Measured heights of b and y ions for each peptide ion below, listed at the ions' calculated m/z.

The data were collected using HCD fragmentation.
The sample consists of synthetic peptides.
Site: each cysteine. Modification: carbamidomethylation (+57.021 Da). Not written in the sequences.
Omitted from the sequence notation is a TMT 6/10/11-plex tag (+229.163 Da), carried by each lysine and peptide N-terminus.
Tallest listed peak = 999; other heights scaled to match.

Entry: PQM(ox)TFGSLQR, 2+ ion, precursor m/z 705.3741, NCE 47
175.119, 999 y1; 303.178, 120 y2; 327.223, 40 b1; 416.262, 150 y3; 455.282, 430 b2;
503.294, 60 y4; 560.315, 100 y5; 602.317, 40 b3; 703.365, 30 b4; 707.383, 519 y6;
808.431, 110 y7

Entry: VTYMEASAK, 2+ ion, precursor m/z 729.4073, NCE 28
329.239, 999 b1; 376.276, 400 y1; 430.286, 380 b2; 447.313, 220 y2; 534.345, 350 y3;
593.350, 360 b3; 605.382, 450 y4; 724.390, 360 b4; 734.425, 400 y5; 853.433, 370 b5;
865.465, 330 y6; 924.470, 200 b6; 1011.502, 110 b7; 1028.528, 260 y7; 1082.539, 120 b8;
1129.576, 729 y8

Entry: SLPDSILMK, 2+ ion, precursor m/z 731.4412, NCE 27
317.202, 310 b1; 376.276, 290 y1; 430.286, 999 b2; 507.316, 160 y2; 516.802, 30 y7++;
573.344, 70 y8++; 620.400, 230 y3; 642.366, 689 b4; 733.484, 60 y4; 820.516, 509 y5;
935.543, 30 y6; 1032.596, 539 y7; 1086.607, 70 b8; 1145.680, 70 y8

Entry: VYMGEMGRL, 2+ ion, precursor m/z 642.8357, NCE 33
132.102, 80 y1; 329.239, 709 b1; 476.265, 609 y4; 492.302, 340 b2; 577.288, 679 b8++;
623.342, 250 b3; 662.329, 270 y6; 793.370, 190 y7; 809.406, 999 b5; 940.447, 220 b6;
956.433, 779 y8; 997.468, 140 b7

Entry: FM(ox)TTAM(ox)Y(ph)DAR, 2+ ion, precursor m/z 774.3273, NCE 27
175.119, 120 y1; 246.156, 999 y2; 377.239, 80 b1; 524.274, 50 b2; 625.322, 30 b3;
726.369, 50 b4; 751.248, 20 y5; 797.406, 30 b5; 822.285, 50 y6; 923.333, 20 y7;
1024.380, 30 y8; 1171.416, 20 y9; 1187.472, 10 b7; 1302.499, 210 b8; 1373.536, 30 b9

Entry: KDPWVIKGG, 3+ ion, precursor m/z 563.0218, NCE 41
294.218, 40 b1++; 351.731, 999 b2++; 400.258, 40 b3++; 490.319, 220 y3; 493.305, 150 y7++;
542.831, 130 b5++; 587.428, 30 b1; 599.373, 30 b6++; 603.403, 210 y4; 702.471, 240 y5;
888.550, 40 y6; 985.603, 270 y7; 1084.656, 30 b5; 1100.630, 20 y8; 1197.740, 10 b6

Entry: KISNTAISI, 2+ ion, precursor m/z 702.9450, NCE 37
132.102, 20 y1; 219.134, 100 y2; 451.297, 130 b4++; 501.821, 609 b5++; 537.340, 999 b6++;
587.428, 40 b1; 593.882, 230 b7++; 637.398, 90 b8++; 700.512, 10 b2; 901.587, 20 b4;
1002.635, 30 b5; 1073.672, 50 b6

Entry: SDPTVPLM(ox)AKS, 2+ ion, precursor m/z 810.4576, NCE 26
317.202, 50 b1; 432.229, 999 b2; 446.262, 20 y6++; 463.308, 30 y2; 534.345, 40 y3;
594.847, 20 y9++; 630.330, 60 b4; 681.380, 20 y4; 729.398, 340 b5; 757.936, 200 b10++;
891.517, 320 y6; 939.535, 20 b7; 990.586, 20 y7; 1086.570, 10 b8; 1157.607, 10 b9;
1188.686, 430 y9

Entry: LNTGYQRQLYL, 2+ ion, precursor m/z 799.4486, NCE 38
295.165, 320 y2; 343.254, 729 b1; 457.297, 480 b2; 531.798, 689 b7++; 558.345, 300 b3;
595.828, 430 b8++; 615.366, 859 b4; 652.370, 320 b9++; 692.409, 160 y5; 733.901, 320 b10++;
778.430, 999 b5; 820.468, 100 y6; 906.488, 470 b6; 983.531, 100 y7; 1040.552, 280 y8;
1062.589, 90 b7; 1141.600, 250 y9; 1255.643, 659 y10

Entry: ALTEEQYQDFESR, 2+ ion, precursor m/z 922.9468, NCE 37
175.119, 450 y1; 262.151, 649 y2; 301.207, 749 b1; 391.194, 70 y3; 414.291, 450 b2;
515.339, 250 b3; 538.262, 999 y4; 644.382, 340 b4; 653.289, 110 y5; 773.424, 370 b5;
781.348, 60 y6; 901.483, 539 b6; 944.411, 110 y7; 1064.546, 150 b7; 1072.469, 140 y8;
1192.605, 60 b8; 1201.512, 180 y9; 1307.632, 200 b9; 1330.555, 110 y10; 1431.602, 190 y11;
1544.686, 180 y12

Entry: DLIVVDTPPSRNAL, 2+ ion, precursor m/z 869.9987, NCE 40
345.197, 999 b1; 458.281, 819 b2; 473.283, 90 y4; 571.365, 719 b3; 657.368, 130 y6;
670.434, 430 b4; 754.421, 310 y7; 769.502, 370 b5; 855.468, 699 y8; 884.529, 350 b6;
970.495, 300 y9; 985.577, 120 b7; 1168.632, 70 y11